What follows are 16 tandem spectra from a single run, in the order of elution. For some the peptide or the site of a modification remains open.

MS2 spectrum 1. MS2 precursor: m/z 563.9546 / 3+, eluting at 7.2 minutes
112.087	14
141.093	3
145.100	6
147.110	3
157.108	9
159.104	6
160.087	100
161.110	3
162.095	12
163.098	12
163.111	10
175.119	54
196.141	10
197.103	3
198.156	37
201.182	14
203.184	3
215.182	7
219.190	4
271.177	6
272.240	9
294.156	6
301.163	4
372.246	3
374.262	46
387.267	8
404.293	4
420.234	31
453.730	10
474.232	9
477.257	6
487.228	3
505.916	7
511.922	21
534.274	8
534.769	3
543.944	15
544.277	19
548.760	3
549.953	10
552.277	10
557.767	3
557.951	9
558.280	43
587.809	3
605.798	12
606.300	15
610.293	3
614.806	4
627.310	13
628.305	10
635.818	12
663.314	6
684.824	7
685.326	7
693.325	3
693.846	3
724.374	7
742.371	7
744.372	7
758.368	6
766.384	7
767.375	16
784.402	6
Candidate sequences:
#1 [iTRAQ8plex]-DGESGRPGRP[Oxidation]GER (likely, 65%)
#2 [iTRAQ8plex]-DGESGRP[Oxidation]GRPGER (long shot, 5%)
#3 other (long shot, 30%)
Localization is not certain.
Precursor neutral mass: 1688.842 Da
Peak identities (best match): Imm-R-NH3 (112.087), y1-H2O (157.108), y1 (175.119), b1 (420.234), b6++ (453.730), y4 (474.232), b2 (477.257), y10-NH3++ (534.274), prec-H2O+++ (557.951), prec-NH3+++ (558.280), b3 (606.300), internal PGRP[Oxidation]GE (610.293), y12-NH3++ (627.310), y12++ (635.818), b11-NH3++ (685.326), b4 (693.325), b11++ (693.846), b12++ (758.368), y7-H2O (766.384), y7-NH3 (767.375), y7 (784.402)

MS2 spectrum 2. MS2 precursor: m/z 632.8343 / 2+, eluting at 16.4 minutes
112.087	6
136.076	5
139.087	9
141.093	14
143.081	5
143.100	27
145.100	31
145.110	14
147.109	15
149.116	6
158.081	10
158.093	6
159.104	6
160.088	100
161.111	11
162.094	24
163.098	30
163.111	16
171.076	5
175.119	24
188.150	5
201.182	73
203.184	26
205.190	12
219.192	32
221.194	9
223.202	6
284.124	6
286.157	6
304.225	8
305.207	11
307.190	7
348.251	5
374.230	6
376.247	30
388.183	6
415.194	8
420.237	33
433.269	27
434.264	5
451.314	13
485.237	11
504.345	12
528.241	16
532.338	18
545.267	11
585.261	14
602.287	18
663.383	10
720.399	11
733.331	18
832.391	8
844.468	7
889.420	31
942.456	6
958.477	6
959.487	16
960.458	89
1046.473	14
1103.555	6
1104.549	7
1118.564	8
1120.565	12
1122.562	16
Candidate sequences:
#1 [iTRAQ8plex]-AGVMGP[Oxidation]P[Oxidation]GSR (likely, 75%)
#2 other (long shot, 25%)
Precursor neutral mass: 1263.654 Da
Peak identities: Imm-R-NH3 (112.087), y1-NH3 (158.093), y1 (175.119), internal GP[Oxidation]P[Oxidation] (284.124), a1 (348.251), b1 (376.247), y4-NH3 (415.194), b2 (433.269), a3 (504.345), y5-NH3 (528.241), b3 (532.338), y5 (545.267), y6-NH3 (585.261), y6 (602.287), b4 (663.383), b5 (720.399), y7 (733.331), y8 (832.391), y9 (889.420)

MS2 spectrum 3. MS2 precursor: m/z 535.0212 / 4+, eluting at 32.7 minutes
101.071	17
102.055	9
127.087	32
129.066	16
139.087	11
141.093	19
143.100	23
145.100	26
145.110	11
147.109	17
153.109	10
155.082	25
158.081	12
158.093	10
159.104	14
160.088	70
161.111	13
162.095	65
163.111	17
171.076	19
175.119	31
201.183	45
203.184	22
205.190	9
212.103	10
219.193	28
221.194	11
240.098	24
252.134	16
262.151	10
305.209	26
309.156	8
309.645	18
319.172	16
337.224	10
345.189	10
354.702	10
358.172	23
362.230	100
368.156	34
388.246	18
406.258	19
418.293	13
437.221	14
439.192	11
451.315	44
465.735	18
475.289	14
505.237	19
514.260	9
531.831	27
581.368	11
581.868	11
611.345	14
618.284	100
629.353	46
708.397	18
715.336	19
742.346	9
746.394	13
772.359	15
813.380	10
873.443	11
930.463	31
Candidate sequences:
#1 [iTRAQ8plex]-GPP[Oxidation]GPM[Oxidation]GPPGLAGPP[Oxidation]GESGR (toss-up, 45%)
#2 [iTRAQ8plex]-GPP[Oxidation]GP[Oxidation]MGPPGLAGPP[Oxidation]GESGR (long shot, 15%)
#3 [iTRAQ8plex]-GP[Oxidation]PGPM[Oxidation]GPPGLAGPP[Oxidation]GESGR (long shot, 5%)
#4 other (long shot, 35%)
Localization is not certain.
Precursor neutral mass: 2136.056 Da
Peak identities (best match): Imm-E (102.055), y1-NH3 (158.093), y3++ (160.088), y1 (175.119), internal GPP (252.134), internal GPPG (309.156), y6++ (309.645), y3 (319.172), y7++ (358.172), b1 (362.230), y5 (505.237), b4-H2O (611.345), y6 (618.284), b4 (629.353), b5-H2O (708.397), y7 (715.336), y8 (772.359), b6 (873.443), b7 (930.463)

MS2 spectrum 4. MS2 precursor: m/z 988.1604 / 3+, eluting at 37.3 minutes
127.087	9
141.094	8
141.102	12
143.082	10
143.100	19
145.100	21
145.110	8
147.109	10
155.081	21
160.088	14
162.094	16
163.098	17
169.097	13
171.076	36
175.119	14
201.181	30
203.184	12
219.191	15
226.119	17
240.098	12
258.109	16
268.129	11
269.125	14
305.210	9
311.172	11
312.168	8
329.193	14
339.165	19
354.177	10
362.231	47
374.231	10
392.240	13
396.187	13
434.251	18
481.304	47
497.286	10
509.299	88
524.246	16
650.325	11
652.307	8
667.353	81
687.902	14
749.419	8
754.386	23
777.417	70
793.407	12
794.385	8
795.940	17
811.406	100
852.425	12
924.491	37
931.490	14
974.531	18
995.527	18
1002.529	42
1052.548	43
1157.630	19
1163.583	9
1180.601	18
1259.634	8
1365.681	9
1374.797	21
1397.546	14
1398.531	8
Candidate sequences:
#1 [iTRAQ8plex]-GFPGNPGAP[Oxidation]GSP[Oxidation]GPAGQQGAIGSP[Oxidation]GPAGPR (likely, 65%)
#2 other (long shot, 35%)
Precursor neutral mass: 2961.459 Da
Peak identities: internal PG-CO (127.087), internal PA-CO (141.102), internal P[Oxidation]G-CO (143.082), internal PG (155.081), internal PA (169.097), internal P[Oxidation]G (171.076), y1 (175.119), internal PGA (226.119), internal P[Oxidation]GS-H2O (240.098), internal P[Oxidation]GS (258.109), internal P[Oxidation]GP (268.129), internal PGN (269.125), intact tag (305.210), y3-NH3 (312.168), y3 (329.193), internal PGAP[Oxidation] (339.165), internal PAGQ (354.177), b1 (362.231), internal PGAP[Oxidation]G (396.187), a2 (481.304), y5 (497.286), b2 (509.299), internal P[Oxidation]GPAGQ (524.246), y7-NH3 (650.325), y7 (667.353), a5 (749.419), y8 (754.386), b5 (777.417), y9-NH3 (794.385), y9 (811.406), y19++ (852.425), y10 (924.491), b7 (931.490), a8 (974.531), y11 (995.527), b8 (1002.529), y12 (1052.548), y13-NH3 (1163.583), y13 (1180.601), b11 (1259.634), y15 (1365.681)

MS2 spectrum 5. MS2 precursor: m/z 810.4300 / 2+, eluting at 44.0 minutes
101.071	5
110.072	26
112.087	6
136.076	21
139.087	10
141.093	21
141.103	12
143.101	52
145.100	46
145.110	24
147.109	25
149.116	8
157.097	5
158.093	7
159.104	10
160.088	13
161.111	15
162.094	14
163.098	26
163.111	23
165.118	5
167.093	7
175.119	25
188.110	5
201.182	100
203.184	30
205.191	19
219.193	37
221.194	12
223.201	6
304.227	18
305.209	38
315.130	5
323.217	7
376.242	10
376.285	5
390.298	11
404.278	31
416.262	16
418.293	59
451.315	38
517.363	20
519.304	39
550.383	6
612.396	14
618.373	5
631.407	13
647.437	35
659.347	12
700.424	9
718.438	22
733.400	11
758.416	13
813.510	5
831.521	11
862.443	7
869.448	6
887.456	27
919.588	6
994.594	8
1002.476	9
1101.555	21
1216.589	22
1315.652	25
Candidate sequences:
#1 [iTRAQ8plex]-VN[Deamidated]VDEVGGEALGR (near certain, 99%)
Theoretical neutral mass: 1618.8469 Da; Share of listed intensity explained: 22%; Precursor neutral mass: 1618.845 Da; Residues the ladder does not order: G7-E9, A10-G12
Peak identities: Imm-R-NH3 (112.087), y1-NH3 (158.093), y1 (175.119), internal GGEA (315.130), a1 (376.285), b1 (404.278), y4 (416.262), b2 (519.304), b3 (618.373), y7 (659.347), b4 (733.400), y8 (758.416), b5 (862.443), y9-H2O (869.448), y9 (887.456), y10 (1002.476), y11 (1101.555), y12 (1216.589)

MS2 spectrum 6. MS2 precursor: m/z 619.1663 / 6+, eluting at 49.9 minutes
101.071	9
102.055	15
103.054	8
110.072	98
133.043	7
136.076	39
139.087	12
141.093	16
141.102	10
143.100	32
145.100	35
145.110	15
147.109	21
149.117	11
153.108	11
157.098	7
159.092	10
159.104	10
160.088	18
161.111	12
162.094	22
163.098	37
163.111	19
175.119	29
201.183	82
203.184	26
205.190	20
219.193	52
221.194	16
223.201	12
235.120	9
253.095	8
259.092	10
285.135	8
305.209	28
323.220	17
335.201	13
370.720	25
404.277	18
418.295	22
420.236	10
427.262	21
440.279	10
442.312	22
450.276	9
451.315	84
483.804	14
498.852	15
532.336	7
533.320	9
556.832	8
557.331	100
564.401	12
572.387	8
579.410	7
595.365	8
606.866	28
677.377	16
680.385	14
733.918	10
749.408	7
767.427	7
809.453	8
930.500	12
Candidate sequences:
#1 [iTRAQ8plex]-LVRPEVDVM[Oxidation]C[Carbamidomethyl]TAFHDNEETFLK[iTRAQ8plex]K[iTRAQ8plex] picked at isotope +3 (likely, 70%)
#2 [iTRAQ8plex]-LVRPEVDVM[Oxidation]C[Carbamidomethyl]TAFHDN[Deamidated]EETFLK[iTRAQ8plex]K[iTRAQ8plex] picked at isotope +2 (long shot, 20%)
Either deamidation, or the instrument picked a heavier isotope.
Precursor neutral mass: 3708.954 Da (M+3 peak)
Peak identities (best match): Imm-E (102.055), Imm-H (110.072), Imm-C(cam) (133.043), intact tag (305.209), b1 (418.295), y2++ (442.312), b5++ (450.276), y1 (451.315), y3++ (498.852), b7++ (557.331), y4++ (572.387), b8++ (606.866), b9++ (680.385)

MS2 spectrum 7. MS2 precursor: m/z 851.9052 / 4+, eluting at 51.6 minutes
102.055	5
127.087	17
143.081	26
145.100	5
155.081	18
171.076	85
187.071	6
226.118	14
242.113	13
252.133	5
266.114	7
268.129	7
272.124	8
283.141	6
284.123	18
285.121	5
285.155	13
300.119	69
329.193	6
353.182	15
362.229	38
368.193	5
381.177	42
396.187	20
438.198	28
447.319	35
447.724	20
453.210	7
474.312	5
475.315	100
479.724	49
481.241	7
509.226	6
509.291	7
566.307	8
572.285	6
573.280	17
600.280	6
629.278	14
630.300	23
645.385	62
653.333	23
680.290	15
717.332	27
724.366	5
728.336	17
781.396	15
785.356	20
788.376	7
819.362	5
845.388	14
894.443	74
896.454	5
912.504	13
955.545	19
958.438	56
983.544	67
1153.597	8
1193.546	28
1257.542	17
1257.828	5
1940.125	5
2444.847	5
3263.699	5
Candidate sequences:
#1 [iTRAQ8plex]-GLP[Oxidation]GPP[Oxidation]GAP[Oxidation]GPQGFQGPPGEP[Oxidation]GEP[Oxidation]GASGP[Oxidation]MGPR (long shot, 30%)
#2 [iTRAQ8plex]-GLP[Oxidation]GP[Oxidation]PGAP[Oxidation]GPQGFQGPPGEP[Oxidation]GEP[Oxidation]GASGPM[Oxidation]GPR (long shot, 5%)
#3 other (likely, 65%)
Localization is not certain.
Precursor neutral mass: 3403.592 Da
Peak identities (best match): Imm-E (102.055), internal GP-CO (127.087), internal P[Oxidation]G-CO (143.081), internal GP (155.081), internal P[Oxidation]G (171.076), internal GE (187.071), internal PQ (226.118), internal P[Oxidation]GA (242.113), internal GPP (252.133), internal PGE-H2O (266.114), internal P[Oxidation]GP (268.129), internal GPQ (283.141), internal PGE (284.123), internal GEP[Oxidation] (300.119), y3 (329.193), b1 (362.229), internal P[Oxidation]GPP[Oxidation] (381.177), internal P[Oxidation]GPQ (396.187), internal P[Oxidation]GPP[Oxidation]G (438.198), a2 (447.319), internal P[Oxidation]GPQG (453.210), b2 (475.315), y10++ (479.724), y5 (573.280), y13++ (629.278), y6 (630.300), b4 (645.385), y7 (717.332), y8 (788.376), y17++ (819.362), y9 (845.388), b7 (912.504), a8 (955.545), y10 (958.438), b8 (983.544), y13 (1257.542)

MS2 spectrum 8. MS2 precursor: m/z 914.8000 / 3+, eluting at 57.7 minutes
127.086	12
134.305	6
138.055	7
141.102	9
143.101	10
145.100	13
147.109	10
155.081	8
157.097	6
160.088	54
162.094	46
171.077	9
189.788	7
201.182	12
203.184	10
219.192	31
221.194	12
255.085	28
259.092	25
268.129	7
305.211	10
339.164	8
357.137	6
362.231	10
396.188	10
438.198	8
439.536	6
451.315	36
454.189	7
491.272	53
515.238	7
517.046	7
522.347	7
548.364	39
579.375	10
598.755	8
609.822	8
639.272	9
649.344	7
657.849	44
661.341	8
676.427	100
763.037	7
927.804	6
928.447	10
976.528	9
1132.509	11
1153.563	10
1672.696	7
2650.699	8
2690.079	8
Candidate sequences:
#1 [iTRAQ8plex]-GEP[Oxidation]GPP[Oxidation]GPAGFAGPP[Oxidation]GADGQPGAK[iTRAQ8plex] (long shot, 35%)
#2 other (likely, 65%)
Precursor neutral mass: 2741.378 Da
Peak identities: internal P[Oxidation]GP (268.129), intact tag (305.211), internal P[Oxidation]GPA (339.164), internal P[Oxidation]GAD (357.137), b1 (362.231), internal P[Oxidation]GPAG (396.188), internal P[Oxidation]GPP[Oxidation]G (438.198), y1 (451.315), internal PP[Oxidation]GAD (454.189), b2 (491.272), y2 (522.347), y3 (579.375), y11-NH3++ (649.344), y11++ (657.849), b4 (661.341), y4 (676.427), b7 (928.447), y7 (976.528), b10 (1153.563)

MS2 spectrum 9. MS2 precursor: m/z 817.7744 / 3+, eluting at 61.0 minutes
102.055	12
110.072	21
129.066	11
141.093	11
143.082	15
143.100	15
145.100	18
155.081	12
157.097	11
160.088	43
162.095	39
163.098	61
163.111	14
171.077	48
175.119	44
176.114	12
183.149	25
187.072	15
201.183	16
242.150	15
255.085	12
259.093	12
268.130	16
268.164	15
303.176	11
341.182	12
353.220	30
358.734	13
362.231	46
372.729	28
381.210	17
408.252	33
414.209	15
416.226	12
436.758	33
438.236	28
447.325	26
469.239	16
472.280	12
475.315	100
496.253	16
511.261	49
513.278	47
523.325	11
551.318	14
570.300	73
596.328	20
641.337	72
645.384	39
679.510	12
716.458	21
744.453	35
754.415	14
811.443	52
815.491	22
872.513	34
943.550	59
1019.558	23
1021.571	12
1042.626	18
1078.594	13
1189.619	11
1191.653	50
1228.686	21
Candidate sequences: unassigned
Precursor neutral mass: 2450.301 Da

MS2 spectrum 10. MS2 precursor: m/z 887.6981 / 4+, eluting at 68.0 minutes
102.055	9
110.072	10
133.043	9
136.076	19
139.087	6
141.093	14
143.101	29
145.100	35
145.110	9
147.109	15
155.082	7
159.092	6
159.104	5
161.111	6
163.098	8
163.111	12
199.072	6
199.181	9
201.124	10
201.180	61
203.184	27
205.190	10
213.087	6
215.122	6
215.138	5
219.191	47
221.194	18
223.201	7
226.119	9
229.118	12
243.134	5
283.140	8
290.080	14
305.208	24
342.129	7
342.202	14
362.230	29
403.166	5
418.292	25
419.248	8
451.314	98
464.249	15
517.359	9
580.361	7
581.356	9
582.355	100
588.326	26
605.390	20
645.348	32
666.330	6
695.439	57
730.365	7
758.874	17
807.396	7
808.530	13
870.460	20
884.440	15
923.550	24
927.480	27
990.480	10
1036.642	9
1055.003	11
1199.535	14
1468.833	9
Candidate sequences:
#1 [iTRAQ8plex]-GPEGPQGPP[Oxidation]GHQGPPGPDEC[Carbamidomethyl]EILDIIMK[iTRAQ8plex] picked at isotope +1 (very likely, 85%)
#2 [iTRAQ8plex]-GPEGPQGP[Oxidation]PGHQGPPGPDEC[Carbamidomethyl]EILDIIMK[iTRAQ8plex] picked at isotope +1 (long shot, 5%)
Localization is not certain.
Theoretical neutral mass: 3545.7744 Da; Share of listed intensity explained: 58%; Precursor neutral mass: 3546.763 Da (M+1 peak); Residues the ladder does not order: P2-E3, P5-Q6, P8-H11, P15-G16, P17-D18, C20-E21
Peak identities (best match): Imm-E (102.055), Imm-H (110.072), Imm-C(cam) (133.043), internal GP (155.082), internal LD-CO (201.124), internal PD (213.087), internal EI-CO (215.138), internal PQ (226.119), internal LD (229.118), internal EI (243.134), internal GPQ (283.140), internal EC[Carbamidomethyl] (290.080), internal PDE (342.129), internal ILD (342.202), b1 (362.230), internal C[Carbamidomethyl]EI (403.166), y1 (451.314), y2 (582.355), b3 (588.326), b4 (645.348), b11++ (666.330), y3 (695.439), b12++ (730.365), b13++ (758.874), b14++ (807.396), y4 (808.530), b6 (870.460), b16++ (884.440), y5 (923.550), b7 (927.480), b18++ (990.480), y6 (1036.642), b19++ (1055.003), b21++ (1199.535)

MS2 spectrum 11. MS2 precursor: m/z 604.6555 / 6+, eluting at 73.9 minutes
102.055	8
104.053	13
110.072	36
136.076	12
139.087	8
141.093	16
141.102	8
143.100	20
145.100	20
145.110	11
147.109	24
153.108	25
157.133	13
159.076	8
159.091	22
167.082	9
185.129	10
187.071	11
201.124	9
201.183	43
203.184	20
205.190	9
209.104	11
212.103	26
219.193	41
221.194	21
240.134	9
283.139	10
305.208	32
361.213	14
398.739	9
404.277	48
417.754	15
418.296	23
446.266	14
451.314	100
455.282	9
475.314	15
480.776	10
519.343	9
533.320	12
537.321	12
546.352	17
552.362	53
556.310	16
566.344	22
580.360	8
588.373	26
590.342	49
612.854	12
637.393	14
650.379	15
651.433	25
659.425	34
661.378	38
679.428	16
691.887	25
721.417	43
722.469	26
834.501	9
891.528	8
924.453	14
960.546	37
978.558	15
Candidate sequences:
#1 [iTRAQ8plex]-VADALTNAVAHVDDM[Oxidation]PNALSALSDLHAHK[iTRAQ8plex] picked at isotope +2 (toss-up, 50%)
#2 [iTRAQ8plex]-VADALTNAVAHVDDMP[Oxidation]NALSALSDLHAHK[iTRAQ8plex] picked at isotope +2 (long shot, 25%)
#3 [iTRAQ8plex]-VADALTN[Deamidated]AVAHVDDM[Oxidation]PNALSALSDLHAHK[iTRAQ8plex] picked at isotope +1 (long shot, 5%)
#4 other (long shot, 20%)
Precursor neutral mass: 3621.889 Da (M+2 peak)
Peak identities (best match): Imm-M (104.053), Imm-H (110.072), internal PNA (283.139), intact tag (305.208), y4++ (398.739), b1 (404.277), y1 (451.314), y5++ (455.282), b2 (475.314), y7++ (556.310), y2 (588.373), b3 (590.342), y8++ (612.854), b4 (661.378), y10++ (691.887)

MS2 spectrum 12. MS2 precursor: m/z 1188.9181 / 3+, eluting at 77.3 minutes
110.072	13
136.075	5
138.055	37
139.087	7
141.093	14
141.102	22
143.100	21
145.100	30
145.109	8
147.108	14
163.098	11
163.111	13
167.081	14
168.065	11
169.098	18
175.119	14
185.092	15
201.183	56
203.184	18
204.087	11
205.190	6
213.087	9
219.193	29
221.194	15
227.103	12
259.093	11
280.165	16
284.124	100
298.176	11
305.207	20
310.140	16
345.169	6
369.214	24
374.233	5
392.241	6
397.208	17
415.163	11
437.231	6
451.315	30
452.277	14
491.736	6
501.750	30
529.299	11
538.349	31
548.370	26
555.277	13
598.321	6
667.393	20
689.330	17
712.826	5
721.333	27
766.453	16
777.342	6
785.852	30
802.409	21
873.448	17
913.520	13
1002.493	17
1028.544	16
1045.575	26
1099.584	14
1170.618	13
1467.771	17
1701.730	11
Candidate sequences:
#1 [iTRAQ8plex]-SHC[Carbamidomethyl]IAEVEND[Dehydrated]EMPADLPSLAADFVESK[iTRAQ8plex] (toss-up, 45%)
#2 [iTRAQ8plex]-SHC[Carbamidomethyl]IAEVE[Dehydrated]NDEMPADLPSLAADFVESK[iTRAQ8plex] (toss-up, 40%)
#3 other (long shot, 15%)
Localization is not certain.
Precursor neutral mass: 3563.732 Da
Peak identities (best match): Imm-H (110.072), internal LPS-H2O (280.165), internal PAD (284.124), internal LPS (298.176), intact tag (305.207), b3++ (345.169), b1 (392.241), internal PADL (397.208), internal MPAD (415.163), b5++ (437.231), y1 (451.315), b6++ (501.750), b2 (529.299), y2 (538.349), y3 (667.393), b3 (689.330), b10-NH3++ (712.826), b10++ (721.333), y4 (766.453), b11-NH3++ (777.342), b11++ (785.852), b4 (802.409), b5 (873.448), y5 (913.520), b6 (1002.493), y6 (1028.544), y7 (1099.584), y8 (1170.618), y11 (1467.771), b12 (1701.730)

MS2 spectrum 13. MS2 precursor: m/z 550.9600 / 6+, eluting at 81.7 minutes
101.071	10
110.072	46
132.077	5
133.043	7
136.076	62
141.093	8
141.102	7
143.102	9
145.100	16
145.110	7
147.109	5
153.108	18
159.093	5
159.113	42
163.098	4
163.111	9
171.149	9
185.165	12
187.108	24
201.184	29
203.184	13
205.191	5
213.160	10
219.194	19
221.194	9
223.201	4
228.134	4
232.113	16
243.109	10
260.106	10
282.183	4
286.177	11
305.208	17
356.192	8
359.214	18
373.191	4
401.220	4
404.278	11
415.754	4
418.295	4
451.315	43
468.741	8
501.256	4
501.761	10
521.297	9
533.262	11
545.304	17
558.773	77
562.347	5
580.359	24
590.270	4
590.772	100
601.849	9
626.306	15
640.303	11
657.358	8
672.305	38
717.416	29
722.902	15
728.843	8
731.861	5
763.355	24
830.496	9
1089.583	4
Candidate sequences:
#1 [iTRAQ8plex]-RM[Oxidation]PC[Carbamidomethyl]AEDYLSVVLNQLC[Carbamidomethyl]VLHEK[iTRAQ8plex] picked at isotope +2 (likely, 65%)
#2 [iTRAQ8plex]-RMP[Oxidation]C[Carbamidomethyl]AEDYLSVVLNQLC[Carbamidomethyl]VLHEK[iTRAQ8plex] picked at isotope +2 (long shot, 30%)
Localization is not certain.
Precursor neutral mass: 3299.716 Da (M+2 peak)
Peak identities (best match): Imm-Q (101.071), Imm-H (110.072), Imm-C(cam) (133.043), Imm-Y (136.076), internal SV-CO (159.113), internal VL-CO (185.165), internal SV (187.108), internal VL (213.160), internal LN (228.134), internal C[Carbamidomethyl]V-CO (232.113), internal NQ (243.109), internal C[Carbamidomethyl]V (260.106), internal SVV (286.177), internal LNQ (356.192), y3++ (359.214), internal LC[Carbamidomethyl]V (373.191), y4++ (415.754), y1 (451.315), b5++ (468.741), b6++ (533.262), y6++ (545.304), y2-H2O (562.347), y2 (580.359), b7++ (590.772), y7++ (601.849), y8-NH3++ (657.358), b8++ (672.305), y3 (717.416), y9++ (722.902), b9++ (728.843), b10-H2O++ (763.355), y4 (830.496), y6 (1089.583)

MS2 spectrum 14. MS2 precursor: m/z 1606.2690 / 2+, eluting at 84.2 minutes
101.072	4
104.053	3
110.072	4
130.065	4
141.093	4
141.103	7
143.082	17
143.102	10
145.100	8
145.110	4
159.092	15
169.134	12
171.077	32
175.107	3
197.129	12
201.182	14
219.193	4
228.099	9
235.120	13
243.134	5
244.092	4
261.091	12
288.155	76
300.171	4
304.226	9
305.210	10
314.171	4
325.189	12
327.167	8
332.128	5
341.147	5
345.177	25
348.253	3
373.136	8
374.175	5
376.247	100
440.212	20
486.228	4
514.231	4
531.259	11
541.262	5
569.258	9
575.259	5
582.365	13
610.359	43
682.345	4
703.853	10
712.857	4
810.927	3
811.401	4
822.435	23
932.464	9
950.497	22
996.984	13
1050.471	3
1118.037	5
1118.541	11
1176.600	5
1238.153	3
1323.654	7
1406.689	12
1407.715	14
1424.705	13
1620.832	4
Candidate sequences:
#1 [iTRAQ8plex]-APHPDQPEFTPVQDELEAMELWGP[Oxidation]GV picked at isotope +2 (near certain, 98%)
Theoretical neutral mass: 3208.5330 Da; Share of listed intensity explained: 84%; Precursor neutral mass: 3210.523 Da (M+2 peak); Residues the ladder does not order: P2-H3, P4-D5, P7-E8, P11-V12, Q13-D14, L16-E17, A18-L21, G25-V26
Peak identities: Imm-Q (101.072), Imm-M (104.053), Imm-H (110.072), internal GP[Oxidation]-CO (143.082), Imm-W (159.092), internal PV-CO (169.134), internal GP[Oxidation] (171.077), y2 (175.107), internal PV (197.129), internal GP[Oxidation]G (228.099), internal PH (235.120), internal EL (243.134), internal DQ (244.092), internal ME (261.091), y3 (288.155), internal LW (300.171), intact tag (305.210), internal LEA (314.171), internal PVQ (325.189), y4-H2O (327.167), internal EAM (332.128), internal PDQ (341.147), y4 (345.177), a1 (348.253), internal QDE (373.136), internal MEL (374.175), b1 (376.247), internal PVQD (440.212), y5 (531.259), internal PVQDE (569.258), internal PHPDQ (575.259), a3 (582.365), b3 (610.359), b5 (822.435), b14++ (932.464), b6 (950.497), b15++ (996.984), b17++ (1118.037), b17++ isotope (1118.541), b8 (1176.600), b9 (1323.654), b10-H2O (1406.689), b10 (1424.705), b12 (1620.832)

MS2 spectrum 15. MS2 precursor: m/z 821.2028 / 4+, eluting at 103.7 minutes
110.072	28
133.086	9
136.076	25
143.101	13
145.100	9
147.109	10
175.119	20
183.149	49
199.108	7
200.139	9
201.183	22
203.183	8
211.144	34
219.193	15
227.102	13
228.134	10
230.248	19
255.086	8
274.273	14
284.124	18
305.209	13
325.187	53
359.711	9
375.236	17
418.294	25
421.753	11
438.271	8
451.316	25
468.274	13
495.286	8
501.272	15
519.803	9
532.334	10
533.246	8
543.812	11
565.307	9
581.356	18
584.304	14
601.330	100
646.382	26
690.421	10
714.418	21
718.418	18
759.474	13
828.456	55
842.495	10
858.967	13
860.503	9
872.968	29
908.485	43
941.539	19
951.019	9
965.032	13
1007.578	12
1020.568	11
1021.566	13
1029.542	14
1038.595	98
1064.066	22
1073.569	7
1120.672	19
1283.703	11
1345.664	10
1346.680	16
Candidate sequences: none found
Precursor neutral mass: 3280.782 Da

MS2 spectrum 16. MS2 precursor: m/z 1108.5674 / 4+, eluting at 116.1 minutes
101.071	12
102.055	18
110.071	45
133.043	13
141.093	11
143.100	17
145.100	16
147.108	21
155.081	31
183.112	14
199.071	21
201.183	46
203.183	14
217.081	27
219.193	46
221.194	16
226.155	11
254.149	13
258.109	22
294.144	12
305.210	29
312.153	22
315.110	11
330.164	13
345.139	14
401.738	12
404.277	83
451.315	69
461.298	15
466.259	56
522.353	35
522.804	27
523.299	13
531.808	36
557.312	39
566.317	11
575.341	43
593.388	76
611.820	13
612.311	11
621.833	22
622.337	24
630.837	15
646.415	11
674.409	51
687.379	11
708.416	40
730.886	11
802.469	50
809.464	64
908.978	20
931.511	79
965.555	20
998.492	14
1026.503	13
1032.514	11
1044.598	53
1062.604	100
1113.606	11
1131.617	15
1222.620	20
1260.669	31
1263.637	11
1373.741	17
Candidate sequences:
#1 [iTRAQ8plex]-VGNVQELSELSEQVLETLHDAMHETLC[Carbamidomethyl]PGVTDAAK[iTRAQ8plex] picked at isotope +2 (near certain, 98%)
Theoretical neutral mass: 4428.2402 Da; Share of listed intensity explained: 72%; Precursor neutral mass: 4430.240 Da (M+2 peak); Residues the ladder does not order: S11-E24, T25-L26, G29-V30
Peak identities: Imm-Q (101.071), Imm-E (102.055), Imm-H (110.071), Imm-C(cam) (133.043), internal PG (155.081), internal SE-H2O (199.071), internal SE (217.081), internal PGV (254.149), internal QE (258.109), intact tag (305.210), internal ELS-H2O (312.153), internal C[Carbamidomethyl]PG (315.110), internal ELS (330.164), internal SEQ (345.139), b1 (404.277), y1 (451.315), b2 (461.298), y2 (522.353), y8-H2O++ (522.804), y8-NH3++ (523.299), y8++ (531.808), b3 (575.341), y3 (593.388), y9++ (611.820), a4 (646.415), b4 (674.409), y4 (708.416), b5 (802.469), y5 (809.464), b6 (931.511), y7 (965.555), b24+++ (998.492), b7 (1044.598), y8 (1062.604), b8-H2O (1113.606), b8 (1131.617), y9 (1222.620), b9 (1260.669), b10 (1373.741)

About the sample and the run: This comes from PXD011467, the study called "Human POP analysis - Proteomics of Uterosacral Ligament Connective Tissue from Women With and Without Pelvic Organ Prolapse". Species sampled: Homo sapiens. Conditions of this sample: material: uterosacral ligament connective tissue. Proteolysis: trypsin. What were the spectra measured on? Q Exactive.